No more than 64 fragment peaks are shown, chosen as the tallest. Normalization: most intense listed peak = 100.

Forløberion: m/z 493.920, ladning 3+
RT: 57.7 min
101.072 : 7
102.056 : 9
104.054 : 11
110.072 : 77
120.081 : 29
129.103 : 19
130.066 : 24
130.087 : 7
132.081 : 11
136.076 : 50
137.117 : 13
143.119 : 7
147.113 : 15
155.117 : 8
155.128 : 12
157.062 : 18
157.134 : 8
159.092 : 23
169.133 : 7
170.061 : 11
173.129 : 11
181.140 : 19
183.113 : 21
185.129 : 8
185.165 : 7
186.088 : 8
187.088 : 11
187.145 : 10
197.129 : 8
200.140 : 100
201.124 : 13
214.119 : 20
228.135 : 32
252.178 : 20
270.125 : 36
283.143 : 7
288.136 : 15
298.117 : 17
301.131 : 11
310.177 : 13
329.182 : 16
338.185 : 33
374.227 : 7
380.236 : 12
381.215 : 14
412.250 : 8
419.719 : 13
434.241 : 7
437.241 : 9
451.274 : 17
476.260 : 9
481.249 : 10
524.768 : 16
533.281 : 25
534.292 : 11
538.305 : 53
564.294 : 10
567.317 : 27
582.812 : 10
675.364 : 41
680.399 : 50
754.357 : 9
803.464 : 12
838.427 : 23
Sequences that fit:
1) EWVNLYHSAAAGR[+6.0201] (99%)
Modifications: a heavy SILAC label on R13
Molecular formula: C60[13C]6H96N20O19
Monoisotopic mass: 1478.7362 Da
Share of listed intensity explained: 54%
Backbone bonds with an ion: 9 of 12
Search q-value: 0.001
From protein: CCR4-NOT transcription complex subunit 1 (CNOT1, A5YKK6)
Organism: Homo sapiens
Stretches of unproven order: E1-W2, A10-G12
Assignments:
101.072 : 7 "?"
102.056 : 9 "a1"
104.054 : 11 "?"
110.072 : 77 "imm(H)"
120.081 : 29 "?"
129.103 : 19 "?"
130.066 : 24 "?"
130.087 : 7 "?"
132.081 : 11 "?"
136.076 : 50 "imm(Y)"
137.117 : 13 "?"
143.119 : 7 "?"
147.113 : 15 "?"
155.117 : 8 "?"
155.128 : 12 "?"
157.062 : 18 "?"
157.134 : 8 "?"
159.092 : 23 "imm(W)"
169.133 : 7 "?"
170.061 : 11 "?"
173.129 : 11 "?"
181.140 : 19 "y1"
183.113 : 21 "?"
185.129 : 8 "?"
185.165 : 7 "?"
186.088 : 8 "?"
187.088 : 11 "?"
187.145 : 10 "?"
197.129 : 8 "?"
200.140 : 100 "NL-28 internal"
201.124 : 13 "?"
214.119 : 20 "VN internal"
228.135 : 32 "NL internal"
252.178 : 20 "?"
270.125 : 36 "?"
283.143 : 7 "?"
288.136 : 15 "a2"
298.117 : 17 "b2-18"
301.131 : 11 "YH internal"
310.177 : 13 "?"
329.182 : 16 "y7-18^2"
338.185 : 33 "y7^2"
374.227 : 7 "?"
380.236 : 12 "y4"
381.215 : 14 "?"
412.250 : 8 "?"
419.719 : 13 "y8^2"
434.241 : 7 "?"
437.241 : 9 "?"
451.274 : 17 "y5"
476.260 : 9 "y9^2"
481.249 : 10 "?"
524.768 : 16 "y10-17^2"
533.281 : 25 "y10^2"
534.292 : 11 "?"
538.305 : 53 "y6"
564.294 : 10 "?"
567.317 : 27 "?"
582.812 : 10 "y11^2"
675.364 : 41 "y7"
680.399 : 50 "?"
754.357 : 9 "?"
803.464 : 12 "?"
838.427 : 23 "y8"

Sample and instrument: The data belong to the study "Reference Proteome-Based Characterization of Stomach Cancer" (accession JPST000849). Taxonomy: Homo sapiens. Sample conditions: strain: SNU-16; material: cells; health: stomach cancer; fraction: fraction 6. Protease: trypsin. Precursors were fragmented using HCD; instrument: Q Exactive.